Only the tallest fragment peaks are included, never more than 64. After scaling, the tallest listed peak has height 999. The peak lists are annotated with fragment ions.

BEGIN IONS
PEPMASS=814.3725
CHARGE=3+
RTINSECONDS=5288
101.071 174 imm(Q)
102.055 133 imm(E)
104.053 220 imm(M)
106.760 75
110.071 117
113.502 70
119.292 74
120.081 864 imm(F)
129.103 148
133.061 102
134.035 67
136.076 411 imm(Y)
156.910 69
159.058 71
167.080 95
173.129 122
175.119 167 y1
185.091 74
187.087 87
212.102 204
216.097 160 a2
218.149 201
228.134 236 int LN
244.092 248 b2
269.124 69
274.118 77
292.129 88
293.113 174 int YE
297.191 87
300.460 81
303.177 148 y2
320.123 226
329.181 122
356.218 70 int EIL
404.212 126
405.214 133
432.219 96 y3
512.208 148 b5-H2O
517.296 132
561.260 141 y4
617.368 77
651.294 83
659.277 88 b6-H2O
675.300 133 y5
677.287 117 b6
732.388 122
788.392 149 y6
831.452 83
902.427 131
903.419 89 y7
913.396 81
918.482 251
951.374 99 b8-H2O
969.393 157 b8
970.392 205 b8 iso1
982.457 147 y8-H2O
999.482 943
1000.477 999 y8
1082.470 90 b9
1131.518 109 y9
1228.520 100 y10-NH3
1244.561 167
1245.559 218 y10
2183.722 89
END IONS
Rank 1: DQQSAFYEILNMPN[Deamidated]LNEEQR via the M+1 peak
ID confidence: 50%
Alternative assignments: DQQSAFYEILN[Deamidated]MPNLNEEQR via the M+1 peak (confidence 40%)
Protein: Immunoglobulin G-binding protein A (spa, P38507); Protein positions: 103-122; Species: Staphylococcus aureus

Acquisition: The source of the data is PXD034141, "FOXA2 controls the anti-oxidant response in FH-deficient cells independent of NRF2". The sample material stems from Mus musculus. Sample details: strain: Fh1fl/fl cell line; material: cells; genotype: wild type (Fh1 floxed); time: 48 hours culture; extract: RIME immunoprecipitation, on-bead tryptic digest. Digestion of the proteins employed trypsin. Setup: Q Exactive HF, HCD.